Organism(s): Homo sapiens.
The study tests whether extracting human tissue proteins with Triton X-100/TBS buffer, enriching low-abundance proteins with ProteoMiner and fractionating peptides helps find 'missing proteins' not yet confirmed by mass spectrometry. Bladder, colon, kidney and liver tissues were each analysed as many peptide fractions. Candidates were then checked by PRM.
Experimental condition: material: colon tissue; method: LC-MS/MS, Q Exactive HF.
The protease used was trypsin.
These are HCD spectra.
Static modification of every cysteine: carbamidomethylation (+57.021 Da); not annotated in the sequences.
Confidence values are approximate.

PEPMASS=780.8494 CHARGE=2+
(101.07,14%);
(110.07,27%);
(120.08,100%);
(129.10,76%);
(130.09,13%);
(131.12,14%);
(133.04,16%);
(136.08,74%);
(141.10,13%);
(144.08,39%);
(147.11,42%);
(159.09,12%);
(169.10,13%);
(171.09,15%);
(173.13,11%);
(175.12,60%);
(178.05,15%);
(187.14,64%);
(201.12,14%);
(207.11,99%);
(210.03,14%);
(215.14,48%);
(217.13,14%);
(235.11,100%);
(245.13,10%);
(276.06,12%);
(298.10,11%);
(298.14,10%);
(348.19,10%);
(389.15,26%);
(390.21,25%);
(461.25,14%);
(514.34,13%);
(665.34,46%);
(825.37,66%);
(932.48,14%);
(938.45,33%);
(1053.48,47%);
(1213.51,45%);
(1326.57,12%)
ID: SFLCDLCGFAGGTR [0.99]
Mods: only the fixed ones | Theoretical neutral mass: 1559.6861 Da | Precursor error: -1.2 ppm | Source protein: Zinc finger protein 407 (ZNF407, Q9C0G0) | Order taken from the database: S1-F2, G8-F9, G11-T13
Fragment matches:
m/z 235.11: b2
m/z 120.08: immonium F
m/z 207.11: a2
m/z 825.37: y8
m/z 175.12: y1
m/z 1053.48: y10
m/z 665.34: y7
m/z 1213.51: y11
m/z 938.45: y9
m/z 389.15: LCD internal
m/z 390.21: y4
m/z 133.04: immonium C(cam)
m/z 461.25: y5
m/z 276.06: CD internal
m/z 1326.57: y12
m/z 348.19: b3